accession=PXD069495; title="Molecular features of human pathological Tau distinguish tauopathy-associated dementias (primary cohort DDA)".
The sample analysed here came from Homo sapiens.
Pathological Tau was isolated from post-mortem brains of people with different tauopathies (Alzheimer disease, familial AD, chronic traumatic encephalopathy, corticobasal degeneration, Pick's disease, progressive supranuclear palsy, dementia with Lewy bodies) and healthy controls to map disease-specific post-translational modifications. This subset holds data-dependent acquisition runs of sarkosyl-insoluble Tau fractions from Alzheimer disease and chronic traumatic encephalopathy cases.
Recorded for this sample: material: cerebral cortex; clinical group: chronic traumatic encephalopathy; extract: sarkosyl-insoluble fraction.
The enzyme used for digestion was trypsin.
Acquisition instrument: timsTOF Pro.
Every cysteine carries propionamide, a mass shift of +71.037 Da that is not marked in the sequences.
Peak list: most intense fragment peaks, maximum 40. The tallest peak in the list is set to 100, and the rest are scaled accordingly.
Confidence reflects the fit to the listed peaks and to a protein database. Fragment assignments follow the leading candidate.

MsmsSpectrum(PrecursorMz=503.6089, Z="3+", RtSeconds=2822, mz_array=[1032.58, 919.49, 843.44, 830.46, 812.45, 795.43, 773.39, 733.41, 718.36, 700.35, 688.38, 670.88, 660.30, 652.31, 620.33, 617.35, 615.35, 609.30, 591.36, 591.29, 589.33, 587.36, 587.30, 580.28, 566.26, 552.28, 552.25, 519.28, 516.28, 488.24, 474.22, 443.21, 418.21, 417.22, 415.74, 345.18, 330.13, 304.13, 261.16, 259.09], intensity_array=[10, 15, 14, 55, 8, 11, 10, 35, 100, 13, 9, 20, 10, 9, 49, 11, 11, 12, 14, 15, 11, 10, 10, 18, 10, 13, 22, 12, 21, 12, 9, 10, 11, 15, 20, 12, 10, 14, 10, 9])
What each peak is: {"y4": 519.28, "y5 +T": 620.33, "y6 +L": 733.41, "y7 +P": 830.46, "y7 2+": 415.74, "b3 +M(ox)GV": 304.13, "b4 +I": 417.22, "b5 +Y": 580.28, "y7-H2O": 812.45, "b5-CH4SO": 516.28, "b6-CH4SO": 615.35, "internal TDK": 345.18, "internal TDKE": 474.22}
Top hit: M(ox)GVIYVPLTDKEK (0.99)
Mods: oxidation on M1; Chemical formula: C68H113N15O21S; Calculated mass: 1507.7956 Da; Bonds covered: 7 of 12; Source protein: Protein-L-isoaspartate(D-aspartate) O-methyltransferase (PCMT1, P22061); Position in protein: 209-221; Organism: Homo sapiens; Peptide ends: one end was not made by the enzyme